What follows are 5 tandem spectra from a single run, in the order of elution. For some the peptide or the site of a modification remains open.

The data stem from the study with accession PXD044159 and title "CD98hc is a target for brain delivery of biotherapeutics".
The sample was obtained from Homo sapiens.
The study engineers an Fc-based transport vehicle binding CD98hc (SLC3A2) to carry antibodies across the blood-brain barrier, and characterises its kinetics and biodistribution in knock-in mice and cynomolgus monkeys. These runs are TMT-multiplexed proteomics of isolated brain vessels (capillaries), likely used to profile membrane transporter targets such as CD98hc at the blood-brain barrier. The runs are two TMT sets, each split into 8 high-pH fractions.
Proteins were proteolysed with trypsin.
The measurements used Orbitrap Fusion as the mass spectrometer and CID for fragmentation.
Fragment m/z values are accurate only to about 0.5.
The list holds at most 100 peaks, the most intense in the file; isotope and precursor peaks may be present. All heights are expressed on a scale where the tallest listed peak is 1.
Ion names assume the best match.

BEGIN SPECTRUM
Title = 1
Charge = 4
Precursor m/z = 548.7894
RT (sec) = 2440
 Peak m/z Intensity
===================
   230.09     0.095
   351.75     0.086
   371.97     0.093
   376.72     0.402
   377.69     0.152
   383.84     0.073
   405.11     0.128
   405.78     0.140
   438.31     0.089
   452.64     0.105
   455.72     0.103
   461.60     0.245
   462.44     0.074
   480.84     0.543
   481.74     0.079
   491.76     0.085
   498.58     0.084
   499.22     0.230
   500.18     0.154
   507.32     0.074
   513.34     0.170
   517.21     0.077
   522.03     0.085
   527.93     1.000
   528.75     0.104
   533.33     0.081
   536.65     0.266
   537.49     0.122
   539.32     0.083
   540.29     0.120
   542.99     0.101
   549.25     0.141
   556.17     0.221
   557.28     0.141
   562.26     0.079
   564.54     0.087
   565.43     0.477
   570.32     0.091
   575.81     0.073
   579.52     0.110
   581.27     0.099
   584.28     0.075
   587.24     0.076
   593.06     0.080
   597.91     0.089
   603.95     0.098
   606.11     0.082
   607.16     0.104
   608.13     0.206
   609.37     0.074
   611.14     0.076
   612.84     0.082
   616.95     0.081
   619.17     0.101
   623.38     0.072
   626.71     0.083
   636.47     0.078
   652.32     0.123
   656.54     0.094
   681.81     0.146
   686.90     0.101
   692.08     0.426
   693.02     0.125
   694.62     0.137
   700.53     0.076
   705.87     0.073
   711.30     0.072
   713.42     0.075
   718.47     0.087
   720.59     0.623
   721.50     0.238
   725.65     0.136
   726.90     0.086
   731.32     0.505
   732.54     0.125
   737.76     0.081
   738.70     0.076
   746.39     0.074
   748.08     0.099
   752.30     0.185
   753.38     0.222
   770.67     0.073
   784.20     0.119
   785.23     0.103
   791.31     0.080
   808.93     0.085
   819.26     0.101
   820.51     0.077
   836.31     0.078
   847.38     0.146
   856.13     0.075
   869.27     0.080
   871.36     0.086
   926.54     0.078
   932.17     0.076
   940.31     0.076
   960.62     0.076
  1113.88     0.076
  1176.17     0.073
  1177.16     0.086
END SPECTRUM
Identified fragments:
b_5(2+)	351.75
y_8(2+)	376.72
y_5	499.22
y_6	556.17
b_12(2+)	656.54
b_13(2+)	692.08
b_14(2+)	720.59
y_8	752.30
y_9-H2O	791.31
b_7	932.17
Potential peptides:
1. (+229.16)-SGDRGETGPAGPAGPVGPVGAR isolated at M+1 (prob. 0.60)
2. (+229.16)-SGDR(+0.98)GETGPAGPAGPVGPVGAR (prob. 0.20)
3. (+229.16)-SGDRGETGPAGPAGPVGPVGAR(+0.98) (prob. 0.05)

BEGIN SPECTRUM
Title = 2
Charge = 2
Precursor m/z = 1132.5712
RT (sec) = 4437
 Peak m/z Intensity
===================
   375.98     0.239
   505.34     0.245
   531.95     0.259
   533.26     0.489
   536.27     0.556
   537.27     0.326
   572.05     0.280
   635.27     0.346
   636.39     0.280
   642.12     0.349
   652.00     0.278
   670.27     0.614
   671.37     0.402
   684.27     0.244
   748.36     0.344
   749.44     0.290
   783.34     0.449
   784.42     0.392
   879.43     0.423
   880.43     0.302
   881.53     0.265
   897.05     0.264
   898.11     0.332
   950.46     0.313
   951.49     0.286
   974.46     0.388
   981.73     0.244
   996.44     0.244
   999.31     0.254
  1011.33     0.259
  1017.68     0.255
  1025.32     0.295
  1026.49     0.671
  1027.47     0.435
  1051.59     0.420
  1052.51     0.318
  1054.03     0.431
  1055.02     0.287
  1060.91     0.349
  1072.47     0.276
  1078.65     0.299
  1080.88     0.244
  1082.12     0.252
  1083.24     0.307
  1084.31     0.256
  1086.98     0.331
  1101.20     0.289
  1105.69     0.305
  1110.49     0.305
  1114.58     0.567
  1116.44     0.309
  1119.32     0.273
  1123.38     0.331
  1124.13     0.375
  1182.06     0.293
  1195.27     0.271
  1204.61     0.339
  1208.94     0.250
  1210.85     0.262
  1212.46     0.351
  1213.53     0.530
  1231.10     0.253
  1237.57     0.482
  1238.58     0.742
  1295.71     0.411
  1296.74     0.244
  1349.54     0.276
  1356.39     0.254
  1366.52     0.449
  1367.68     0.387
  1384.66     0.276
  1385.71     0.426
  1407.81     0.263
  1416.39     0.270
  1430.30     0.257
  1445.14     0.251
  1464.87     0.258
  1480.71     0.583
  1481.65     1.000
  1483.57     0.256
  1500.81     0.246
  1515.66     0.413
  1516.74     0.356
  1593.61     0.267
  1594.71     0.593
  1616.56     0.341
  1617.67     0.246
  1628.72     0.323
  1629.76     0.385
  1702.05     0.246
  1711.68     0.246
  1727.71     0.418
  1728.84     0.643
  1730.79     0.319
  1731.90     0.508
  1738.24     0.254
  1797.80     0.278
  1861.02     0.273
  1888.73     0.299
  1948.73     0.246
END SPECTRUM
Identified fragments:
a_3	505.34
b_3	533.26
y_2	536.27
y_3	635.27
b_4	670.27
y_10(2+) or b_11-H2O(2+)	684.27
y_4	748.36
b_5	783.34
y_5	879.43
y_5 isotope	880.43
y_6	950.46
y_15(2+)	974.46
y_7	1051.59
y_7 isotope	1052.51
prec-H2O(2+)	1123.38
b_9	1213.53
y_9	1237.57
y_10-NH3	1349.54
y_10	1366.52
y_10 isotope	1367.68
b_11	1385.71
y_11	1481.65
y_12	1594.71
b_13	1629.76
b_14-NH3	1711.68
b_14	1728.84
y_13	1731.90
y_14	1861.02
b_15	1888.73
Potential peptides:
1. (+229.16)-SSEHIN(+0.98)EGETAMLVC(+57.02)K(+229.16) (prob. 0.85)
Theoretical neutral mass: 2263.1230 Da
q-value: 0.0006
Order taken from the database: G8-E9

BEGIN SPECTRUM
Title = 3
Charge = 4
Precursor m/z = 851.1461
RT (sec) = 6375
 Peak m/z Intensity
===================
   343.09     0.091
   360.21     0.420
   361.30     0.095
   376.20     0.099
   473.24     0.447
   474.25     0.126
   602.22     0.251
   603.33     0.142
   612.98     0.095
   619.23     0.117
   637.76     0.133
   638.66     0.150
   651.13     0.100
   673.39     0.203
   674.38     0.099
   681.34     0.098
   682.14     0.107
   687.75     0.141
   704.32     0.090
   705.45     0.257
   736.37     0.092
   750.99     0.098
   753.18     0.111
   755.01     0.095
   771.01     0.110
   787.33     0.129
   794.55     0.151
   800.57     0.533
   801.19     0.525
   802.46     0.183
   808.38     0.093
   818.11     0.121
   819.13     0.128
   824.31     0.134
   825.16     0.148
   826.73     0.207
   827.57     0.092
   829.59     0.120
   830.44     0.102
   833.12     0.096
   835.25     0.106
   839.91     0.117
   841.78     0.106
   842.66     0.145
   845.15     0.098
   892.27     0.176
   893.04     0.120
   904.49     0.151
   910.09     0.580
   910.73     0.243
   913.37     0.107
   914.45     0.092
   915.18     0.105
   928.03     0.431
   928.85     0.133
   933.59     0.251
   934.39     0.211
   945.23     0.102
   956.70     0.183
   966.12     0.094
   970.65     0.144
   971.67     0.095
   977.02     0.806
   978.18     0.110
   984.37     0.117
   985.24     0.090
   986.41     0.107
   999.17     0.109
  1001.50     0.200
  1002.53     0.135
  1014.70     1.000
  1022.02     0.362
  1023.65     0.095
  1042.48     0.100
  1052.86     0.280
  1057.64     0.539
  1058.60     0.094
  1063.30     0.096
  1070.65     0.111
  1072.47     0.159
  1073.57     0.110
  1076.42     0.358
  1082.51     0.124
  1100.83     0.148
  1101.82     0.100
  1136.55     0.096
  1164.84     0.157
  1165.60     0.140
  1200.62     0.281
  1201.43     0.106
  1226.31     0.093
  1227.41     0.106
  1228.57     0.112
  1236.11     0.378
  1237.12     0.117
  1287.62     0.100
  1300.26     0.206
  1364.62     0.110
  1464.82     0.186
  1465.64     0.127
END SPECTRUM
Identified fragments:
y_3	360.21
y_3 isotope	361.30
y_4	473.24
y_4 isotope	474.25
y_5	602.22
y_6	673.39
y_6 isotope	674.38
y_16-H2O(2+)	800.57
y_7 or a_3	802.46
b_12(2+)	928.03
b_13(2+)	956.70
y_9	1001.50
y_9 isotope	1002.53
b_14(2+)	1022.02
b_15(2+)	1057.64
y_10	1072.47
y_10 isotope	1073.57
y_11	1200.62
y_11 isotope	1201.43
y_23(2+)	1228.57
b_19(2+)	1236.11
y_12	1287.62
b_20(2+)	1300.26
b_21(2+)	1364.62
b_23(2+)	1464.82
Potential peptides:
1. (+229.16)-K(+229.16)QDDADQDMM(+15.99)MAGMASQAAQEAEINAR isolated at M+1 (prob. 0.50)
2. (+229.16)-K(+229.16)QDDADQDMMM(+15.99)AGMASQAAQEAEINAR isolated at M+1 (prob. 0.30)
3. (+229.16)-K(+229.16)QDDADQDM(+15.99)MMAGMASQAAQEAEINAR isolated at M+1 (prob. 0.20)
The fragments leave the site open.

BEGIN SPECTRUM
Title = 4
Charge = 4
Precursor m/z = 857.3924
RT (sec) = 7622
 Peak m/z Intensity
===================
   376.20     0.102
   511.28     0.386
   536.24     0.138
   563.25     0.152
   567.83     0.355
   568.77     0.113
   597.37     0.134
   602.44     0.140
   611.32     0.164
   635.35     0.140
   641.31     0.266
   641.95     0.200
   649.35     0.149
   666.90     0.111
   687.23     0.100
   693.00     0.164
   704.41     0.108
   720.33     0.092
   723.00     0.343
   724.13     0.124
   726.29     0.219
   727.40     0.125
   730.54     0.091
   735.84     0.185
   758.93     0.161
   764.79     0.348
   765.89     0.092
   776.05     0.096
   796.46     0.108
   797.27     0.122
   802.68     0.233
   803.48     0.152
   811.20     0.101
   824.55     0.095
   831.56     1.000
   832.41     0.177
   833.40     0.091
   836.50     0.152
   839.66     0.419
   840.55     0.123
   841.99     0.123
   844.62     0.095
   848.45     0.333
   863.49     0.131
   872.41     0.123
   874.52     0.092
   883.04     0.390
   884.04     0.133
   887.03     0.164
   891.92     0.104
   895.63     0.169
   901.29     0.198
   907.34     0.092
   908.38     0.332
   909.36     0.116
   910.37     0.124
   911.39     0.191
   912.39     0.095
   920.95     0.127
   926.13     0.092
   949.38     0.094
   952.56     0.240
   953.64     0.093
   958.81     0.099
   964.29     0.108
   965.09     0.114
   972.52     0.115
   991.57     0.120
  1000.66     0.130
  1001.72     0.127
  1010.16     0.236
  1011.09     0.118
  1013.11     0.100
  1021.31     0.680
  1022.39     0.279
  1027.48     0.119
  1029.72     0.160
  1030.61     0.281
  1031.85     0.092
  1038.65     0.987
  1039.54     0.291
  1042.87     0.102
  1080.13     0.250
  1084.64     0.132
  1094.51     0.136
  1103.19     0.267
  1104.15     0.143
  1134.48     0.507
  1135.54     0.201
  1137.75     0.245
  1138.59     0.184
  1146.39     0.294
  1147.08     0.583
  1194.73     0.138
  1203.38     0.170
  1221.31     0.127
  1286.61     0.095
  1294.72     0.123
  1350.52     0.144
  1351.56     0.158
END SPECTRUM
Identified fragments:
y_1	376.20
b_7(2+)	511.28
y_2	536.24
b_8(2+)	567.83
y_3	649.35
y_10(2+)	723.00
y_18(3+)	764.79
y_12(2+)	831.56
b_14(2+)	883.04
y_13(2+)	895.63
b_6	908.38
b_6 isotope	909.36
b_15(2+)	911.39
y_14(2+)	952.56
b_16(2+)	991.57
y_15(2+)	1010.16
b_7	1021.31
b_7 isotope	1022.39
y_16(2+)	1038.65
y_17(2+)	1103.19
b_8	1134.48
b_8 isotope	1135.54
y_19(2+) or b_9-H2O	1203.38
b_10	1350.52
Potential peptides:
1. (+229.16)-C(+57.02)EDC(+57.02)GGLLSEGDNQGC(+57.02)YPLDGHILC(+57.02)K(+229.16) isolated at M+1 (prob. 0.70)
2. (+229.16)-C(+57.02)EDC(+57.02)GGLLSEGDN(+0.98)QGC(+57.02)YPLDGHILC(+57.02)K(+229.16) (prob. 0.10)
3. (+229.16)-C(+57.02)EDC(+57.02)GGLLSEGDNQ(+0.98)GC(+57.02)YPLDGHILC(+57.02)K(+229.16) (prob. 0.05)

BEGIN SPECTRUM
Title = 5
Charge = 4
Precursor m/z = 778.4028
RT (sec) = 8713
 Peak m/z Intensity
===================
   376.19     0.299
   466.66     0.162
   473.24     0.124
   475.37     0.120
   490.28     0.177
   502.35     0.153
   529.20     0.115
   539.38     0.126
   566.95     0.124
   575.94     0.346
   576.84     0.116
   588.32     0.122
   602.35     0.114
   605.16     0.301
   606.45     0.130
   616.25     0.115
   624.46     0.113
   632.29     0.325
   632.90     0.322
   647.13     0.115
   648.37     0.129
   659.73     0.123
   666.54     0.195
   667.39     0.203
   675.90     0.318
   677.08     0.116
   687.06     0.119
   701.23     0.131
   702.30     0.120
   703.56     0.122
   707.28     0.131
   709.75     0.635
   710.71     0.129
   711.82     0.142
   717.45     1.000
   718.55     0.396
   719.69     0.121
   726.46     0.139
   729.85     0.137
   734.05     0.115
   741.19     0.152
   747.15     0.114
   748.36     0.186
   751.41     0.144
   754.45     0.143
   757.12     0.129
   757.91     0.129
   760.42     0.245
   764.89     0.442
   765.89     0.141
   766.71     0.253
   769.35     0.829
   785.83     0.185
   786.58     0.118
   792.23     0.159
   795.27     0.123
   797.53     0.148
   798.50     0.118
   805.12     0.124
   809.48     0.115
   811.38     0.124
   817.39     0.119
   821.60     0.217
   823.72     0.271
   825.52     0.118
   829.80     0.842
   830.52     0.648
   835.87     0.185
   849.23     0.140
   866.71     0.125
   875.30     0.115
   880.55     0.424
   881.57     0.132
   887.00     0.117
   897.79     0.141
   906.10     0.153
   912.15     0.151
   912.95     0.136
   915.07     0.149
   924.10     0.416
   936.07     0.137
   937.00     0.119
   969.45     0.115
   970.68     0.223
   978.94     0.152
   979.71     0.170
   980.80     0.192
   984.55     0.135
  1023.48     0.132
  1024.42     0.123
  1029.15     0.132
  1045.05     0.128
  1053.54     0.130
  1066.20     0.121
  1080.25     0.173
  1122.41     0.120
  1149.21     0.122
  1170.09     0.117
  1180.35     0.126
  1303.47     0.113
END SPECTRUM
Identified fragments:
y_1	376.19
y_2	490.28
b_3	502.35
b_9(2+)	575.94
y_3	605.16
b_11(2+)	675.90
y_14(2+)	829.80
y_15(2+)	880.55
y_16(2+)	924.10
y_18(2+)	1045.05
Potential peptides:
1. (+229.16)-TGNAYLTAELSTPDGSVADGEILDNK(+229.16) isolated at M+1 (prob. 0.99)
Theoretical neutral mass: 3108.5868 Da
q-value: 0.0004
Order taken from the database: T1-N3, A4-A8, P13-L23